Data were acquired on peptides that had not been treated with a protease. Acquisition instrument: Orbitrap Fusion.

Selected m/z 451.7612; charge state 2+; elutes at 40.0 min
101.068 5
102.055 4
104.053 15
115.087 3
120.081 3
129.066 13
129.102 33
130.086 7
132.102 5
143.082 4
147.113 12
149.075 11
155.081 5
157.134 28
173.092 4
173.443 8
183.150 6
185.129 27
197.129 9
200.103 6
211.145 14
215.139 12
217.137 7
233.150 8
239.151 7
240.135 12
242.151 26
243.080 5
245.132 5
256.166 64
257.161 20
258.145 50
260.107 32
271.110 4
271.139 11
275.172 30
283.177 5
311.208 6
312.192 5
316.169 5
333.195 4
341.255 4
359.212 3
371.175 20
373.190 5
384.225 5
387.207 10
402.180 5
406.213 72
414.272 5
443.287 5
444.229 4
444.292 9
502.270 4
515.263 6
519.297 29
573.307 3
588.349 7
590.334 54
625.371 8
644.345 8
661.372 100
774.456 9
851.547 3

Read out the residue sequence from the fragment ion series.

The neutral mass calculated from the precursor m/z 451.7612 and charge 2+ is 901.508 Da.

We read the y series from the C-terminus, starting from water plus a proton (19.018):
y1 147.113: +128.095 = K
y2 275.172: +128.059 = Q
y3 406.213: +131.041 = M
y4 519.297: +113.084 = L/I
y5 590.334: +71.037 = A
y6 661.372: +71.038 = A
y7 774.456: +113.084 = L/I
From the last y ion to the intact peptide (MH+): 128.06 = a gap that fits Q, or A + G (order open)

With a proton (1.007) as the starting point, the b ladder from the N-terminus reads:
b? 129.066: +128.059 = a gap that fits Q, or A + G (order open)
b? 242.151: +113.085 = L/I
b? 384.225: +142.074 = a mass that would fit A + A

Sequence with mass gaps: [128.059 Da]LAALMQK. Any L could be I.

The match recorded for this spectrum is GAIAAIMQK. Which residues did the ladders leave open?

Gap 128.059 -> GA (128.059)
The whole peptide comes to 901.506 Da, against 901.508 measured.

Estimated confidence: secure
Peaks accounted for: 147.113 -> y1 | 275.172 -> y2 | 406.213 -> y3 | 519.297 -> y4 | 590.334 -> y5 | 661.372 -> y6 | 774.456 -> y7 | 129.066 -> b2 | 242.151 -> b3 | 384.225 -> b5 | 129.102 -> y1-H2O | 130.086 -> y1-NH3 | 257.161 -> y2-H2O | 258.145 -> y2-NH3 | 502.270 -> y4-NH3 | 573.307 -> y5-NH3 | 644.345 -> y6-NH3 | 115.087 -> int(AA-CO) | 143.082 -> int(AA) | 157.134 -> int(AI-CO) | 185.129 -> int(AI) | 217.137 -> int(IM-CO) | 245.132 -> int(IM) | 256.166 -> int(AIA) | 260.107 -> int(MQ) | 316.169 -> int(AIM) | 373.190 -> int(IMQ) | 387.207 -> int(AAIM) | 444.229 -> int(AIMQ) | 104.053 -> immonium M